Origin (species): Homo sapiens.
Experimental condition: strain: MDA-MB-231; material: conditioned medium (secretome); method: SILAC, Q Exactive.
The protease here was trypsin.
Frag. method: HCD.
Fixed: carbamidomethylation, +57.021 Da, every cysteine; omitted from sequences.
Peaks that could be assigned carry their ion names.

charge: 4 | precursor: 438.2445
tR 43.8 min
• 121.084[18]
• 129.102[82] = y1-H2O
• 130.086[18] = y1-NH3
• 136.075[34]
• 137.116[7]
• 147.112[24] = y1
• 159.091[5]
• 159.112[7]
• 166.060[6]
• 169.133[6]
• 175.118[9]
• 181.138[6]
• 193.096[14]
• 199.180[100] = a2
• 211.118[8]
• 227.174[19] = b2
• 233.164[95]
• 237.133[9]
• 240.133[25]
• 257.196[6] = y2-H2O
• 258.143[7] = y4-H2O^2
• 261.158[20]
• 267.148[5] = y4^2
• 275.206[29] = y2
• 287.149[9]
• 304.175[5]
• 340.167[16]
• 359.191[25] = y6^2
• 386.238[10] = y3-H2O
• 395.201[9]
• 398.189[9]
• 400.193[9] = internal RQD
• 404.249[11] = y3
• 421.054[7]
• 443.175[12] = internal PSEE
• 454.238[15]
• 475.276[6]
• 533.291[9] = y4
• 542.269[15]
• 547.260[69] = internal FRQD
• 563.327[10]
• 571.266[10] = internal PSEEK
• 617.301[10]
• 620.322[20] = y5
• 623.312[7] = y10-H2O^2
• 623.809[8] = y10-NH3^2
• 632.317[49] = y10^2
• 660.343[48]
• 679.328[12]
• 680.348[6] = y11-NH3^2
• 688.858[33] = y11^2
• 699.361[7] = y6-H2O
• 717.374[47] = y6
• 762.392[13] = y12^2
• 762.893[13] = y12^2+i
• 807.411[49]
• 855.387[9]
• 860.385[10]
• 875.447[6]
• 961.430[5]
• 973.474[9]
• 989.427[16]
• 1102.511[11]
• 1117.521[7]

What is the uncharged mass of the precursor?
Computed: 1748.949 Da. Method: (m/z − 1.00728) × 4.

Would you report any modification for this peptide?
No, none to report.

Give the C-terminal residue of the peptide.
K, that is, lysine.

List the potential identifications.
LIFLFRQDPSEEKK, probability 99%

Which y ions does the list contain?
y1, y2, y3, y4, y5, y6, y10, y11 and y12.